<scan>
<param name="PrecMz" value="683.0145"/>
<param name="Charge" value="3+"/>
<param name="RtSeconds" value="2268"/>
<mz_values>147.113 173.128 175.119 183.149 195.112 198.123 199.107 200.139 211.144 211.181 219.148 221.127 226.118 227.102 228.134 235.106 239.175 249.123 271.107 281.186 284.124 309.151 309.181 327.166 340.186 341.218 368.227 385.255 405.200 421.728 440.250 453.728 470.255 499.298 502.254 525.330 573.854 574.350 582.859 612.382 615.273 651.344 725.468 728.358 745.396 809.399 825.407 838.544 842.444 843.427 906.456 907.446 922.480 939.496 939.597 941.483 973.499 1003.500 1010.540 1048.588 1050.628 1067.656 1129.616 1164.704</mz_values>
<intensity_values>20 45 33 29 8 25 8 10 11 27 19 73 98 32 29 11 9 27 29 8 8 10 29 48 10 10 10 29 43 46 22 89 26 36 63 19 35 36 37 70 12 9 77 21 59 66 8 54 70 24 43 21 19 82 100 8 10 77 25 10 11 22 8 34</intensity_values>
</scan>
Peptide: TFTGPELNLAPPPINM[Oxidation]YR
Reliability: 90%
Mods: oxidation on M16
Formula: C93H143N23O27S
Calculated monoisotopic mass: 2046.0244 Da
Precursor mass error: -1.4 ppm
Matched intensity: 36%
Cleavages seen: 7 of 17
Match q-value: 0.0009
Protein: Meiotic activator RIM4 (RIM4, P38741)
Organism: Saccharomyces cerevisiae
Order taken from the database: T1-F2, T3-L7, N8-L9, P13-Y17
Interpreted peaks:
- 453.728: y7^2
- 1003.500: y8
- 221.127: a2
- 809.399: y6
- 502.254: y8^2
- 745.396: y6-CH4SO
- 421.728: y7-CH4SO^2
- 405.200: y6^2
- 906.456: y7
- 175.119: y1
- 249.123: b2
- 470.255: y8-CH4SO^2
- 1010.540: y9-CH4SO
- 728.358: b7-H2O
- 615.273: b6-H2O
- 340.186: int(PEL)
- 973.499: b9
- 341.218: int(LNL)
- 651.344: y11^2
- 284.124: int(GPE)

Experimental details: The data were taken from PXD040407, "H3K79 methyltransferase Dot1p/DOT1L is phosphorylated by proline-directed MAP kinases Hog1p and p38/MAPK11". Taxonomy: Saccharomyces cerevisiae. Sample conditions: material: purified Dot1p protein (gel band). Proteins were proteolysed with trypsin. The data come from Q Exactive HF.